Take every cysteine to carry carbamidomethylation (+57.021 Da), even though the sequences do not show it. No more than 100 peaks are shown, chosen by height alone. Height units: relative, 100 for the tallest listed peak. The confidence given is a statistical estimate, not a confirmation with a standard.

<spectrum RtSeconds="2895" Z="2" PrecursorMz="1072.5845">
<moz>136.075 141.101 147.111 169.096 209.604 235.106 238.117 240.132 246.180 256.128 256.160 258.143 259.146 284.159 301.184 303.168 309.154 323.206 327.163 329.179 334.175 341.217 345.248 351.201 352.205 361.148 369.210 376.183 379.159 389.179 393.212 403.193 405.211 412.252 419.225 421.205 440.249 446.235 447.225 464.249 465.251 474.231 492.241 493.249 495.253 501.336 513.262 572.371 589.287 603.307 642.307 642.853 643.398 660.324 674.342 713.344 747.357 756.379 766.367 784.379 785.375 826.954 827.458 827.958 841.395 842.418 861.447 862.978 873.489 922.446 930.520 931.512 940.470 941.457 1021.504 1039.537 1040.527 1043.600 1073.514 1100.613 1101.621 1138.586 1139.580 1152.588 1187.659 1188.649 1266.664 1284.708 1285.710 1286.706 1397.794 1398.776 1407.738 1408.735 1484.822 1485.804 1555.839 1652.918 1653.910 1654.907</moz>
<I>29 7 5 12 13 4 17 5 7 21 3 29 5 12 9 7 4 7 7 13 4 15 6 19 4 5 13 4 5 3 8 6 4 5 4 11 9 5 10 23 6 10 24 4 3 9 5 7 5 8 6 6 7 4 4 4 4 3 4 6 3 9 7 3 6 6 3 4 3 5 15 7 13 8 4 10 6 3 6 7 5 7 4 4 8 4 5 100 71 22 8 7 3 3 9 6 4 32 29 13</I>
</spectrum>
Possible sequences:
1) SGLYAPASLPSGLGTEAAGVVVK - 0.99
Modified residues: none
Chemical formula: C96H158N24O31
Matched intensity: 70%
Residues whose order the peaks leave open: S1-L3, T15-E16, G19-V20
Explained peaks:
  1284.708 y14
  1285.710 y14 iso1
  1652.918 y18
  136.075 Imm-Y
  258.143 b3
  1653.910 y18 iso1
  492.241 b5
  464.249 a5
  1286.706 y14 iso2
  256.128 internal PAS
  238.117 internal PAS-H2O
  930.520 y10
  1654.907 y18 iso2
  329.179 internal GLGT
  369.210 internal PASL
  169.096 internal AP
  421.205 b4
  474.231 b5-H2O
  826.954 y18++
  501.336 y5
  1484.822 y16
  1187.659 y13
  1397.794 y15
  393.212 a4
  1100.613 y12
  327.163 internal APAS
  827.458 y18++ iso1
  141.101 internal AP-CO
  572.371 y6
  246.180 y2
  643.398 y7
  403.193 b4-H2O
  642.853 y14++
  345.248 y3
  642.307 b7-H2O
  465.251 a5 iso1
  842.418 b9-H2O
  259.146 b3 iso1
  240.132 b3-H2O
  513.262 internal PSGLGT
  589.287 b6
  1101.621 y12 iso1
  147.111 y1
  493.249 b5 iso1
  235.106 internal YA
  405.211 internal GLYA
  334.175 internal GLY
  1555.839 y17
  660.324 b7
  747.357 b8
  873.489 y9
  827.958 y18++ iso2
  1043.600 y11

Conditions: Digestion enzyme: trypsin. Instrument of acquisition: Q Exactive HF-X.